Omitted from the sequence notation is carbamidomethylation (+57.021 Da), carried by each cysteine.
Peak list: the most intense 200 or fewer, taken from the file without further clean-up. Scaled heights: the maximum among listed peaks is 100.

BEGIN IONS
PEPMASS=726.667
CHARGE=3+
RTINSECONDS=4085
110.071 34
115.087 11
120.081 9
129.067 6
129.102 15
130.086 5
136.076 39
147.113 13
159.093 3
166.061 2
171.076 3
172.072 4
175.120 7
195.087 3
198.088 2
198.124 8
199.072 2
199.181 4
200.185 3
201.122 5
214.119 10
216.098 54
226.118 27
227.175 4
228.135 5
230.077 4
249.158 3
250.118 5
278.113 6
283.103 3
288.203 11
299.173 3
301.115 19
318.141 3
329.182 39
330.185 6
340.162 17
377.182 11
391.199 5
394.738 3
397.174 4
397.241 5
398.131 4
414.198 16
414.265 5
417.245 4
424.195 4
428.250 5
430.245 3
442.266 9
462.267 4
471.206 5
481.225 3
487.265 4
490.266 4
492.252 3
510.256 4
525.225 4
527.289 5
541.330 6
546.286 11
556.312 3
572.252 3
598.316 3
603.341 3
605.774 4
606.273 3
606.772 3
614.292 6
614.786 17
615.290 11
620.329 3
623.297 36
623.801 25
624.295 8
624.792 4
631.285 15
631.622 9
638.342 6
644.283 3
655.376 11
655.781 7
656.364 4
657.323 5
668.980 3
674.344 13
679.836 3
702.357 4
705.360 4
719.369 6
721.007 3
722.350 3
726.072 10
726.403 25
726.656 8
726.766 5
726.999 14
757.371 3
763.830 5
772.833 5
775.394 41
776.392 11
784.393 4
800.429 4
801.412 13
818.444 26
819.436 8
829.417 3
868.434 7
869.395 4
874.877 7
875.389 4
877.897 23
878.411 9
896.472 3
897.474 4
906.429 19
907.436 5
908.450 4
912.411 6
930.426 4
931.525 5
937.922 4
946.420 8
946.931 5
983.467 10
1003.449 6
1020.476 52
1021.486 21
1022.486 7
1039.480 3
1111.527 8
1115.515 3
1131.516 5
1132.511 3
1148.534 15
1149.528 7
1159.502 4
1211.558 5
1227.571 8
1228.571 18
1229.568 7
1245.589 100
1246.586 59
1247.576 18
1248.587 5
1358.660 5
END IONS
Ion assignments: 147.113 y1+ +K, 430.245 y3+ +PW, 487.265 y4+ +G, 868.434 y7+ +FSF, 983.467 y8+ +D, 1111.527 y9+ +Q, 877.897 y15++, 946.420 y16++ +H, 631.285 y16+++, 668.980 y17+++ +I, 424.195 b3+ +(ac)-MIH, 481.225 b4+ +G, 930.426 b8+, 655.781 b11++ +HQD, 772.833 b13++ +FS, 874.877 b15++ +FG, 129.102 y1-H2O+, 130.086 y1-NH3+, 869.395 y15-NH3++, 937.922 y16-NH3++, 912.411 b8-H2O+, 525.225 b9-H2O++, 763.830 b13-H2O++, 110.071 immonium H, 120.081 immonium F, 159.093 immonium W, 631.622 y16+++ 13C
Suggested sequence: (ac)-MIHGFQSSHQDFSFGPWK (prob. 99%)
Calculated mass: 2176.9789 Da; Share of listed intensity explained: 15%; Cleavages seen: 12 of 17; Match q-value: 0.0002; Organism: Mus musculus; Residues the ladder does not order: F5-S8, F12-S13, P16-W17
Likely co-fragmented peptide: TNLIVNYLPQNMTQEELR, 3+, precursor 726.04. Ions: 175.120 y1+, 216.098 b2+, 288.203 y2+, 329.182 b3+, 417.245 y3+, 442.266 b4+, 541.330 b5+, 546.286 y4+, 655.376 b6+, 674.344 y5+, 775.394 y6+, 818.444 b7+, 906.429 y7+, 931.525 b8+, 1020.476 y8+, 1148.534 y9+, 1245.589 y10+

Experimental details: Organisms in this study: Homo sapiens and Mus musculus. Mouse cerebellum lysed in 8 M urea, in-solution trypsin digestion, label-free nLC-ESI-MS/MS on Orbitrap Exploris 480; sacsin immunoprecipitation eluates from differentiated SH-SY5Y cells analysed on Q Exactive HF. The protease used was trypsin. Peptides were fragmented with HCD.